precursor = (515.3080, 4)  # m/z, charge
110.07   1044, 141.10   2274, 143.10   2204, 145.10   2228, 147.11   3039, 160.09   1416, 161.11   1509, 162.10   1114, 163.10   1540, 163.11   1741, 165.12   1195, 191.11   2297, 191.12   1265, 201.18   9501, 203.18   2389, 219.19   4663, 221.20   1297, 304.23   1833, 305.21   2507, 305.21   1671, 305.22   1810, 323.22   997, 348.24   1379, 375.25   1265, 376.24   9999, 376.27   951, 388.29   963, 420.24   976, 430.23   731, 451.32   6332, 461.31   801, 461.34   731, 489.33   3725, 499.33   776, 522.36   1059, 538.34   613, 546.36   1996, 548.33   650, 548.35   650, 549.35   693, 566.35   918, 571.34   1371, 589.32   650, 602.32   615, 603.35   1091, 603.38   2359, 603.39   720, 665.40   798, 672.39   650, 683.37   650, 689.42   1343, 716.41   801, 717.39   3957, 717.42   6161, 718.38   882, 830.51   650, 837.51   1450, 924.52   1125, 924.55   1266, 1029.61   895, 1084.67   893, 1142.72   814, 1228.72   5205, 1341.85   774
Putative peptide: (itraq8)-ALGGNISGSNK(itraq8)K(itraq8), 0.99
PTMs: an iTRAQ 8-plex tag on the N-terminus, an iTRAQ 8-plex tag on K11 and an iTRAQ 8-plex tag on K12 | Chemical formula: C68[13C]21H156N25[15N]3O26 | Intensity explained: 35% | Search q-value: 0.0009 | Observed mass: 2057.203 Da | Residues the ladder does not order: S7-S9, N10-K11
Ion assignments: {"305.21": "whole tag", "376.24": "b1", "451.32": "y1", "461.34": "a2", "489.33": "b2", "499.33": "y3(2+)", "546.36": "b3", "603.38": "b4", "689.42": "a5", "717.42": "b5", "830.51": "b6", "1228.72": "y6", "1341.85": "y7"}

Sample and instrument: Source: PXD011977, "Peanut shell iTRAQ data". The sample derives from Arachis hypogaea. Experimental condition: run type: fraction series; material: shell; extract: high-pH reversed-phase peptide fraction; itraq channels: mixed treatment conditions. The digest was prepared with trypsin. Recorded on TripleTOF 5600.